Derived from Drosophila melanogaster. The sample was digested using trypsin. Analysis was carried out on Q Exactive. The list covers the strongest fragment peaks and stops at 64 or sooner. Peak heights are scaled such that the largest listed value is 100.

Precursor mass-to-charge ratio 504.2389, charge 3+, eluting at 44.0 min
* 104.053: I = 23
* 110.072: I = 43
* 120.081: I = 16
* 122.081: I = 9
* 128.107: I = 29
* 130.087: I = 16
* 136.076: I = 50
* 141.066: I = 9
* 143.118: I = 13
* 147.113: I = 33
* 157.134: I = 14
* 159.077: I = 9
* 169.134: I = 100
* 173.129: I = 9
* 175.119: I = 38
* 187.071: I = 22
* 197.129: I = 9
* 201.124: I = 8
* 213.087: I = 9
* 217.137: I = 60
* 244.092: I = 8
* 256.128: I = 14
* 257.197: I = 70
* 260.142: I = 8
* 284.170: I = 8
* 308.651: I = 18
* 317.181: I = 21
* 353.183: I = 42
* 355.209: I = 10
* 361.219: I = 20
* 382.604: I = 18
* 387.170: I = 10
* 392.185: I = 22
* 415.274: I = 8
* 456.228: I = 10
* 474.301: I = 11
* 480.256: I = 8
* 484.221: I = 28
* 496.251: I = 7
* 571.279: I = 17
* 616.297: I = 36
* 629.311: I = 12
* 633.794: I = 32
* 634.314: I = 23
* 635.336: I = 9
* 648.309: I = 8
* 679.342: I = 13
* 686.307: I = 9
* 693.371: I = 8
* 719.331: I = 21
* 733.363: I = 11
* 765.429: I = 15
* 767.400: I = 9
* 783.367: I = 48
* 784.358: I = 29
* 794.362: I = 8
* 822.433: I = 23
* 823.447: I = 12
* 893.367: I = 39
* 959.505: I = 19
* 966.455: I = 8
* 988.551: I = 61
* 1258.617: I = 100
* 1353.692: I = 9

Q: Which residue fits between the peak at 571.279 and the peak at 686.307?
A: Subtraction gives 115.028, which matches the residue mass of aspartate (D) (115.027).

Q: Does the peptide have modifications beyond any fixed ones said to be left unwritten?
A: Nope.

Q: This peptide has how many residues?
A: It has 14 residues.

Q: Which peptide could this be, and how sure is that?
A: IMPPSAMPDTDAHK
Confidence in the match: near certain, 99%
Other contenders: none

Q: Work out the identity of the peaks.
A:
Imm-M: 104.053
Imm-H: 110.072
y1-NH3+: 130.087
y1+: 147.113
a2+: 217.137
int. PSA: 256.128
y2+: 284.170
int. PPSA: 353.183
y3+: 355.209
int. PSAM: 387.170
y7++: 392.185
y9-H2O++: 484.221
y5+: 571.279
y12++: 633.794
y6+: 686.307
y7+: 783.367